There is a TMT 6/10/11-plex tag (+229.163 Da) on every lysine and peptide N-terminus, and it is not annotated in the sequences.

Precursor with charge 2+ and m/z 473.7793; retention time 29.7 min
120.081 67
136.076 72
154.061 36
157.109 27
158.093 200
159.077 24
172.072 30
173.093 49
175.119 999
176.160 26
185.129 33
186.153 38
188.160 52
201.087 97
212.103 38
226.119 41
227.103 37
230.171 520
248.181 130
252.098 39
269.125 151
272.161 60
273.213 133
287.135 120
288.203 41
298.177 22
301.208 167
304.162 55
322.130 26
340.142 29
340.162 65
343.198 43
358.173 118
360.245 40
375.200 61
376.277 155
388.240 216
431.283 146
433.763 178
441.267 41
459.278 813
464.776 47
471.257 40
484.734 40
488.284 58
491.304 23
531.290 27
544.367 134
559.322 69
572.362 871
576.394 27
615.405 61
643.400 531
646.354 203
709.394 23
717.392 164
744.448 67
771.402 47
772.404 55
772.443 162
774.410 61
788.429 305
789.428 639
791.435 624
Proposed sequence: ASALAER
Estimated confidence: 99%
Modifications: only the fixed ones
Theoretical neutral mass: 945.5446 Da
Error: -0.6 ppm
Bonds covered: 6 of 6
Protein match: beta-N-acetylhexosaminidase (Hexo1, Q0E8H9)
Ion assignments: 175.119 is y1 | 304.162 is y2 | 375.200 is y3 | 488.284 is y4 | 559.322 is y5 | 646.354 is y6 | 301.208 is b1 | 388.240 is b2 | 459.278 is b3 | 572.362 is b4 | 643.400 is b5 | 772.443 is b6 | 157.109 is y1-H2O | 158.093 is y1-NH3 | 287.135 is y2-NH3 | 358.173 is y3-NH3 | 471.257 is y4-NH3 | 441.267 is b3-H2O | 273.213 is a1 | 360.245 is a2 | 431.283 is a3 | 544.367 is a4 | 615.405 is a5 | 744.448 is a6 | 464.776 is precursor-H2O++ | 159.077 is internal-SA | 173.093 is internal-AE-CO | 185.129 is internal-AL | 201.087 is internal-AE | 272.161 is internal-SAL | 343.198 is internal-SALA | 230.171 is tag ion

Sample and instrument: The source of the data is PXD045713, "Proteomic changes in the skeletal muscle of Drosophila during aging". Sample source (organism): Drosophila melanogaster. Recorded for this sample: run type: fraction series; strain: w1118; material: thorax (skeletal muscle), male; mixed conditions: age 1 week and 8 weeks; fraction: 11. The sample was digested using trypsin. The instrument in this experiment was Orbitrap Fusion; ions were fragmented by HCD.